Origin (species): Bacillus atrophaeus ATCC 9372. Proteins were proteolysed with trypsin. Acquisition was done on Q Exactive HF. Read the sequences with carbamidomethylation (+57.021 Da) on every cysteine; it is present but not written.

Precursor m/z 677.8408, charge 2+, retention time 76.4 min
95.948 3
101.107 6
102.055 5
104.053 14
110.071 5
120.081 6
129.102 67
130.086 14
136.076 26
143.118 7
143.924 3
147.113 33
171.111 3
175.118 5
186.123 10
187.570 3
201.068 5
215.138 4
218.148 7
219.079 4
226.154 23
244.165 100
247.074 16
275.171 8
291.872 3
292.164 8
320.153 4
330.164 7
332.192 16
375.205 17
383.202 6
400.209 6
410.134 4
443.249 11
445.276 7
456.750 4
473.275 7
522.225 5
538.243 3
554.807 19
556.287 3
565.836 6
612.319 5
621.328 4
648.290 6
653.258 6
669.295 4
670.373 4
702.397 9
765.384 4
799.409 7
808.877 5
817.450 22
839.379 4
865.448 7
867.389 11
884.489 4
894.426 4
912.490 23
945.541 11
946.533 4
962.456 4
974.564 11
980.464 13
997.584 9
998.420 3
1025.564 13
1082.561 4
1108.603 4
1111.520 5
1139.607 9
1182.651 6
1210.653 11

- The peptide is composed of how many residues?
  It has 11 residues.

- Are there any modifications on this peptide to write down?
  No.

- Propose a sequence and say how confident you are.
  MDYKDTLLMPK
Confidence: 99%

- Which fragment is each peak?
  101.107 = K immonium; 104.053 = M immonium; 129.102 = y1-H2O; 130.086 = y1-NH3; 136.076 = Y immonium; 147.113 = y1; 215.138 = int. TL; 219.079 = a2; 226.154 = y2-H2O; 244.165 = y2; 247.074 = b2; 292.164 = int. YK; 330.164 = int. DTL; 375.205 = y3; 410.134 = b3; 443.249 = int. DTLL; 473.275 = y8 2+; 554.807 = y9 2+; 612.319 = y10 2+; 653.258 = b5; 817.450 = y7; 867.389 = b7; 945.541 = y8; 962.456 = b8-H2O; 980.464 = b8; 1108.603 = y9; 1111.520 = b9

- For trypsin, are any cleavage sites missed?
  1, after K4.